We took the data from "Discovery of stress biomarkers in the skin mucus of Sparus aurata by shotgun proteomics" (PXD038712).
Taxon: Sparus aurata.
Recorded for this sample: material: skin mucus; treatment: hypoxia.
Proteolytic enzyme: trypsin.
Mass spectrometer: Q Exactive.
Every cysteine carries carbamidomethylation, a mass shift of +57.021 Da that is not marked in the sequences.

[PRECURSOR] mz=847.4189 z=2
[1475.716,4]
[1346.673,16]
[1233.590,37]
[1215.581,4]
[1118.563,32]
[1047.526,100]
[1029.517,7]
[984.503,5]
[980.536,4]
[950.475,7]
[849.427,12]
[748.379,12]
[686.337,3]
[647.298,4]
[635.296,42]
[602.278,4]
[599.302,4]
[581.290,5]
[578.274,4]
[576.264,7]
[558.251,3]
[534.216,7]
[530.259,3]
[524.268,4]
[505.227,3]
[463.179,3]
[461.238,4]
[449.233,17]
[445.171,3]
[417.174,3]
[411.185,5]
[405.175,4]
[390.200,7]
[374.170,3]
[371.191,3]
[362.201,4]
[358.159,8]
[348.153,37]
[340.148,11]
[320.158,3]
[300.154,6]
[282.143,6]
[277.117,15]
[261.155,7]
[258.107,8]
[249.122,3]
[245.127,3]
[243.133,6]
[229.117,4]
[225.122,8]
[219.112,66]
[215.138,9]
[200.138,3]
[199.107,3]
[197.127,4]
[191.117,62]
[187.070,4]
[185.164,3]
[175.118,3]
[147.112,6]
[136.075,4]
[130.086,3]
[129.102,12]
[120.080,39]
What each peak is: y1 147.11; y2 261.16; y3 362.20; y4 449.23; y5 578.27; y6 635.30; y7 748.38; y8 849.43; y9 950.48; y10 1047.53; y10++ 524.27; y11 1118.56; y12 1233.59; y13 1346.67; y14 1475.72; b2 219.11; b3 348.15; b4 461.24; b5 576.26; b6 647.30; y1-H2O 129.10; y1-NH3 130.09; y10-H2O 1029.52; y12-H2O 1215.58; b5-H2O 558.25; a2 191.12; a3 320.16; int(DA) 187.07; int(TI-H2O) 197.13; int(PT) 199.11; int(TI) 215.14; int(EL-H2O) 225.12; int(LD) 229.12; int(EL) 243.13; int(FE-CO) 249.12; int(FE) 277.12; int(LDA) 300.15; int(ELD-H2O) 340.15; int(ELD) 358.16; int(APTT) 371.19; int(FEL) 390.20; int(FELD) 505.23; int(PTTIGE) 599.30; immonium F 120.08
Leading candidate: AFELDAPTTIGESTNK
Match probability: 0.99
Modifications: none | Theoretical neutral mass: 1692.8206 Da | Precursor error: +1.5 ppm | Explained intensity: 89% | Bond coverage: 14 of 15 | Source protein: Leucine--tRNA ligase, cytoplasmic (LARS1, A0A671UWT6) | Protein's organism: Sparus aurata | Neutral mass: 1692.823 Da | Residues whose order the peaks leave open: A1-F2